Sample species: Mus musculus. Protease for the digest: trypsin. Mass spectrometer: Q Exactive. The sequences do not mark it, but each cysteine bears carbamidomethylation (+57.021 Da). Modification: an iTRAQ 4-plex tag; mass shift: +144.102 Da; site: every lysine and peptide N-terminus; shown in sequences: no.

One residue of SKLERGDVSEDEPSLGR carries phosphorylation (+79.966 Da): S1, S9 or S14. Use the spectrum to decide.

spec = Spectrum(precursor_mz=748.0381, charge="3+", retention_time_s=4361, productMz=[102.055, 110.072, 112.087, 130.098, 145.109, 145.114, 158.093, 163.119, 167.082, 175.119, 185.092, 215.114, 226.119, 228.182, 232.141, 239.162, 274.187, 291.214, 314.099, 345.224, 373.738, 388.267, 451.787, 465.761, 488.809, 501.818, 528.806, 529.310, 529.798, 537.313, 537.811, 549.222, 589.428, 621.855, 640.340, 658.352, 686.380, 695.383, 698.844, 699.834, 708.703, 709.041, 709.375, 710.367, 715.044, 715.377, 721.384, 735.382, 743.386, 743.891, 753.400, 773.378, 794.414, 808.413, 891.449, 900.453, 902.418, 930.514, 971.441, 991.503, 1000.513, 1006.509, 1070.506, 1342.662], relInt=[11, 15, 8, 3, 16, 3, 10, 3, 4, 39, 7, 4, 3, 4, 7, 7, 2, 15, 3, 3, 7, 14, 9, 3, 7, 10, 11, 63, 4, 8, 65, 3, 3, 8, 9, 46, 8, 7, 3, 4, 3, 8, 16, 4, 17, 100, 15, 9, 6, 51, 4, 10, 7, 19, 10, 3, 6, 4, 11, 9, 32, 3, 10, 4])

site: S9 | peptide: SKLERGDVS[Phospho]EDEPSLGR. y5 at 529.310, y6 at 658.352 and y7 at 773.378: consistent with S9, not with S14. The ions b4^2 at 373.738, b5^2 at 451.787 and b7^2 at 537.811 fit S9 and not S1.

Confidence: 99%
Peak labels: 102.06 [Imm-E]; 112.09 [Imm-R-NH3]; 145.11 [tag ion]; 158.09 [y1-NH3]; 167.08 [int PS-H2O]; 175.12 [y1]; 185.09 [int PS]; 215.11 [y2-NH3]; 232.14 [b1]; 345.22 [y3]; 373.74 [b4^2]; 451.79 [b5^2]; 528.81 [b7-H2O^2]; 529.31 [y5]; 537.81 [b7^2]; 589.43 [a3]; 621.86 [b9-H3PO4^2]; 640.34 [y6-H2O]; 658.35 [y6]; 686.38 [b10-H3PO4^2]; 699.83 [y13-H3PO4^2]; 715.38 [prec-H3PO4^3]; 743.89 [b11-H3PO4^2]; 773.38 [y7]; 808.41 [b12-H3PO4^2]; 900.45 [b14-H3PO4^2]; 902.42 [y8]; 971.44 [y9-H3PO4]; 1070.51 [y10-H3PO4]